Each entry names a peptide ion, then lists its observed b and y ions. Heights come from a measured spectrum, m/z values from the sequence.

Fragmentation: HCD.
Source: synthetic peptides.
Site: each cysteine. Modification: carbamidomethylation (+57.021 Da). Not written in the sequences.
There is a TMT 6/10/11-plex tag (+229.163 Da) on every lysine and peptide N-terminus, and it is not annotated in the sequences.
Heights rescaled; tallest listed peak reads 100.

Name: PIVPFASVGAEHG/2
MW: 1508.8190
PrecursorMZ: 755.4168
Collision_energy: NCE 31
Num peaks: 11
213.098 100 y2
342.141 14 y3
440.307 26 b2
470.199 28 y5
539.375 84 b3
569.268 16 y6
717.901 40 b12^2
941.566 25 b7
1040.634 20 b8
1168.693 17 b10
1297.735 59 b11

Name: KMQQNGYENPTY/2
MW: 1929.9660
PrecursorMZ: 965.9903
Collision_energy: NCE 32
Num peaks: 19
182.081 2 y1
283.129 12 y2
380.182 26 y3
494.225 3 y4
573.329 25 b6^2
587.428 11 b1
654.860 31 b7^2
718.469 8 b2
719.382 59 b8^2
776.403 100 b9^2
824.930 7 b10^2
846.527 11 b3
875.453 8 b11^2
974.586 9 b4
1088.629 13 b5
1145.650 11 b6
1308.714 16 b7
1437.756 24 b8
1551.799 40 b9

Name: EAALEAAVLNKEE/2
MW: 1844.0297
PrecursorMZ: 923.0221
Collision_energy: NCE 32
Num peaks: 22
359.213 77 b1
430.250 64 b2
501.287 100 b3
614.371 71 b4
634.361 32 y3
743.414 88 b5
748.404 56 y4
784.974 52 b11^2
814.451 61 b6
849.496 81 b12^2
861.488 68 y5
885.488 71 b7
960.556 35 y6
984.556 52 b8
1031.593 38 y7
1097.640 21 b9
1102.631 48 y8
1211.683 9 b10
1231.673 35 y9
1344.757 23 y10
1415.794 17 y11
1486.831 20 y12

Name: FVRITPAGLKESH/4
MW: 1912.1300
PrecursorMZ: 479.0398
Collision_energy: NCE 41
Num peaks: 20
156.077 100 y1
243.109 24 y2
316.708 16 b3^2
365.208 2 y4^2
372.151 3 y3
373.250 2 b4^2
377.239 12 b1
423.774 15 b5^2
450.261 3 y6^2
476.307 9 b2
485.780 3 y7^2
507.819 7 b7^2
514.669 19 b10^3
536.329 32 b8^2
557.683 25 b11^3
586.694 8 b12^3
592.871 6 b9^2
899.515 1 y6
1071.651 2 b8
1184.735 2 b9

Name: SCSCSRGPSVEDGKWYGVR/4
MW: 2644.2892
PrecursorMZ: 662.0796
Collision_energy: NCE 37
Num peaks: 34
175.119 47 y1
317.202 4 b1
331.209 6 y3
477.233 8 b2
484.218 20 b6^2
494.272 4 y4
512.729 7 b7^2
519.308 1 y6^2
541.289 2 y12^3
547.819 100 y7^2
564.265 9 b3
604.771 7 b9^2
605.333 13 y8^2
641.341 9 y15^3
654.305 7 b10^2
655.989 24 b14^3
669.854 15 y9^2
680.352 7 y5
718.015 19 b15^3
718.827 12 b11^2
719.388 8 y10^2
723.695 4 y17^3
724.296 8 b4
762.904 14 y11^2
772.370 13 b16^3
776.340 70 b12^2
777.039 6 y18^3
791.377 32 b17^3
811.430 20 y12^2
824.400 34 b18^3
839.941 31 y13^2
983.480 2 b14^2
1076.519 3 b15^2
1094.631 2 y7

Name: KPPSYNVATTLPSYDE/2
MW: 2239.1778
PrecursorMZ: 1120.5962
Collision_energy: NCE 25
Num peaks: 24
263.087 1 y2
426.151 3 y3
513.183 1 y4
587.428 29 b1
610.235 100 y5
658.392 9 b8^2
708.916 16 b9^2
723.320 15 y6
759.440 43 b10^2
815.982 66 b11^2
824.367 3 y7
864.508 2 b12^2
908.024 7 b13^2
925.415 3 y8
989.556 3 b14^2
996.452 2 y9
1047.070 14 b15^2
1145.672 3 b6
1244.740 7 b7
1315.777 5 b8
1416.825 5 b9
1517.873 4 b10
1630.957 13 b11
1653.764 2 y15

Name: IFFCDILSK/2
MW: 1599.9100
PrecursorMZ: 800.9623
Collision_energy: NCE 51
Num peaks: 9
343.254 100 b1
376.276 20 y1
463.308 25 y2
490.323 42 b2
576.392 10 y3
637.391 9 b3
689.476 3 y4
797.422 4 b4
912.449 20 b5

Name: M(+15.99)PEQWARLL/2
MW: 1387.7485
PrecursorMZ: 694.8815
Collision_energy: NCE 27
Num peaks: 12
245.186 10 y2
377.206 100 b1
401.287 5 y3
472.324 6 y4
506.782 4 y8^2
572.792 39 b7^2
603.301 21 b3
629.334 23 b8^2
658.404 7 y5
731.360 11 b4
786.462 22 y6
1012.557 69 y8

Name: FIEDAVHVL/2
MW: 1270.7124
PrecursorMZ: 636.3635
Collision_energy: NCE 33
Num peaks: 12
231.170 4 y2
368.229 16 y3
377.239 2 b1
490.323 2 b2
521.282 100 b7^2
538.335 2 y5
570.816 22 b8^2
619.365 2 b3
734.392 15 b4
805.429 31 b5
904.498 82 b6
1041.557 2 b7

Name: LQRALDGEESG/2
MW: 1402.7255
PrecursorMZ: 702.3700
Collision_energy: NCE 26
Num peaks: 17
163.071 5 y2
292.114 2 y3
343.254 4 b1
406.271 4 b5^2
463.785 100 b6^2
471.313 1 b2
478.178 2 y5
492.295 2 b7^2
556.817 14 b8^2
593.205 1 y6
621.338 34 b9^2
627.414 2 b3
664.854 19 b10^2
811.535 1 b5
926.562 4 b6
1061.486 2 y10
1241.669 1 b9

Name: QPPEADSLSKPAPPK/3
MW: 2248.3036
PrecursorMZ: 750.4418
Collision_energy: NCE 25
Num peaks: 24
285.694 2 y3^2
358.229 81 b1
376.276 4 y1
455.282 3 b2
473.328 3 y2
548.368 6 y6^2
570.381 28 y3
591.884 7 y7^2
641.418 3 y4
648.426 2 y8^2
681.377 3 b4
691.942 38 y9^2
738.471 32 y5
756.427 60 b10^2
784.974 6 y11^2
804.953 2 b11^2
840.472 24 b12^2
849.496 2 y12^2
867.441 14 b6
898.022 7 y13^2
937.525 2 b14^2
946.548 100 y14^2
1067.557 2 b8
1154.589 3 b9

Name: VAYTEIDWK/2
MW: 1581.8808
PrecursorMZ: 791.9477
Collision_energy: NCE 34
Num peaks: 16
329.239 45 b1
376.276 24 y1
400.276 36 b2
562.355 100 y2
563.339 35 b3
664.387 10 b4
677.382 19 y3
790.466 12 y4
793.429 24 b5
906.513 9 b6
919.509 7 y5
1020.556 13 y6
1021.540 49 b7
1183.620 8 y7
1207.620 3 b8
1254.657 15 y8